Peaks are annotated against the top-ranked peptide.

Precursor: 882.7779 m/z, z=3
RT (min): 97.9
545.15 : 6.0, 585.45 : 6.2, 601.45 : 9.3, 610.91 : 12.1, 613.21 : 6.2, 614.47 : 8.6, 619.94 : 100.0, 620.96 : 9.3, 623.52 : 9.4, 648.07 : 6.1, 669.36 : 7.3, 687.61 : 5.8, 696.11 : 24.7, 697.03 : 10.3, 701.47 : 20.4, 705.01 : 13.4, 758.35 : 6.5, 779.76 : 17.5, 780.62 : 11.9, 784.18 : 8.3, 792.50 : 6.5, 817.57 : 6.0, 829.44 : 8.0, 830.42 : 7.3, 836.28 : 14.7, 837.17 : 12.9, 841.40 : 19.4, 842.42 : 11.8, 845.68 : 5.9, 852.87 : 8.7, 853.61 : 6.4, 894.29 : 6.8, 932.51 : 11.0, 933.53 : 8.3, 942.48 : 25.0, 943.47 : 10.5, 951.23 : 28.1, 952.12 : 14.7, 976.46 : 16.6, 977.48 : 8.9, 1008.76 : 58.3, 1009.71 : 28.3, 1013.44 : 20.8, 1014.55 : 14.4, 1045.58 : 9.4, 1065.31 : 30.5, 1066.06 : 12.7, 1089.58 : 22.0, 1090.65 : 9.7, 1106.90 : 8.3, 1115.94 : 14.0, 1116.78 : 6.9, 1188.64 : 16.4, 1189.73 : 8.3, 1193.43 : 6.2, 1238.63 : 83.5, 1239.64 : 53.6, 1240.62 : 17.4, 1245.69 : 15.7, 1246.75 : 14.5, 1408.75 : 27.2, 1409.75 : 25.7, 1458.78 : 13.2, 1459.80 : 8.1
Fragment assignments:
  669.36 y5
  841.40 y7 +GD
  942.48 y8 +T
  1013.44 y9 +A
  1238.63 y11 +PQ
  619.94 y11(2+)
  701.47 y12(2+) +Y
  1458.78 y13 +G
  836.28 y15(2+) +IV
  829.44 b7
  976.46 b8 +F
  1089.58 b9 +I
  1188.64 b10 +V
  1245.69 b11 +G
  623.52 b11(2+)
  1408.75 b12 +Y
  705.01 b12(2+)
  817.57 b14(2+) +PQ
  852.87 b15(2+) +A
  1193.43 b21(2+)
  614.47 b11-H2O(2+)
  696.11 b12-H2O(2+)
  842.42 y7 M+1
  943.47 y8 M+1
  977.48 b8 M+1
  1014.55 y9 M+1
  1090.65 b9 M+1
  1189.73 b10 M+1
  1239.64 y11 M+1
  1246.75 b11 M+1
  1409.75 b12 M+1
  1459.80 y13 M+1
Proposed sequence: KENTDQLFIVGYPQATGDFFLDK [secure]
PTMs: none | Chemical formula: C122H180N28O38 | Precursor error: +4.0 ppm | Bonds covered: 11 of 22 | Protein's organism: Mesomycoplasma hyopneumoniae | Observed mass: 2645.312 Da | Residues the ladder does not order: K1-L7, P13-Q14, G17-D18, F19-L21, D22-K23

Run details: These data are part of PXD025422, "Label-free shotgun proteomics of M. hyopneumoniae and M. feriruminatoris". Species listed for the study: Mesomycoplasma hyopneumoniae 232 and Mycoplasma feriruminatoris. Recorded for this sample: strain: 232; material: cells; medium: Hayflick medium without glucose with 0.5% sodium pyruvate; time: 48 h growth. Proteolysis was carried out with trypsin. Fragmentation was carried out by CID, with LTQ Orbitrap Velos as the instrument. The fragment scans are low resolution (about ±0.5 m/z).